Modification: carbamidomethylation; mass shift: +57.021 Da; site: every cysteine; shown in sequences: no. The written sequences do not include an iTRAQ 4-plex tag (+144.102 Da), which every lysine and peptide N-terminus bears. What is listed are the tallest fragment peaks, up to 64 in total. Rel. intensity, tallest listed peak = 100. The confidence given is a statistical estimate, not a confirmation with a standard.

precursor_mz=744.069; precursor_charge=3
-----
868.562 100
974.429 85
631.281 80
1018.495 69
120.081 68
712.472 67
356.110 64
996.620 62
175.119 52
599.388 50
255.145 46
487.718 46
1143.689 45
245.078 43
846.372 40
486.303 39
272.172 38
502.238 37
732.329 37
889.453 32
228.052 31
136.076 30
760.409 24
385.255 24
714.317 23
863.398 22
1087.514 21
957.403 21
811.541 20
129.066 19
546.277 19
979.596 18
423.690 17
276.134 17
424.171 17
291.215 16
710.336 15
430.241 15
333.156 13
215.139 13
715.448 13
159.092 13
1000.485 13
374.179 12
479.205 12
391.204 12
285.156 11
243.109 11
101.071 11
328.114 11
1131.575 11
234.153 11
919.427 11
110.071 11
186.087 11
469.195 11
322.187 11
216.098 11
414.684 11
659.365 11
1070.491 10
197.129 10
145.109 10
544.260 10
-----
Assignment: DNQETNQLFQGVLLTLPR
Certainty: high, 99%
Mods: only the fixed ones; Chemical formula: C95[13C]3H160N27[15N]O31; Theoretical neutral mass: 2229.1875 Da; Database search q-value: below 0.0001
What each peak is: 101.071 immonium Q, 120.081 immonium F, 145.109 whole tag, 175.119 y1, 186.087 internal-QG, 197.129 internal-LT-H2O, 215.139 internal-LT, 216.098 internal-TN, 243.109 internal-NQ, 255.145 y2-NH3, 272.172 y2, 276.134 internal-FQ, 285.156 internal-QGV, 333.156 internal-FQG, 374.179 b2, 385.255 y3, 486.303 y4, 502.238 b3, 599.388 y5, 631.281 b4, 712.472 y6, 714.317 b5-H2O, 732.329 b5, 811.541 y7, 846.372 b6, 868.562 y8, 957.403 b7-NH3, 974.429 b7, 979.596 y9-NH3, 996.620 y9, 1070.491 b8-NH3, 1087.514 b8, 1143.689 y10

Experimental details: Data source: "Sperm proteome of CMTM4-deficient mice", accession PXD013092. Taxon: Mus musculus. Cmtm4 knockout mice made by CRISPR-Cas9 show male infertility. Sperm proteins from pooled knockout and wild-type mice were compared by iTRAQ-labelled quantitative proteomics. Sample conditions: material: sperm; itraq mix: Cmtm4 knockout and wild type. Protease: trypsin. Instrument of acquisition: Q Exactive.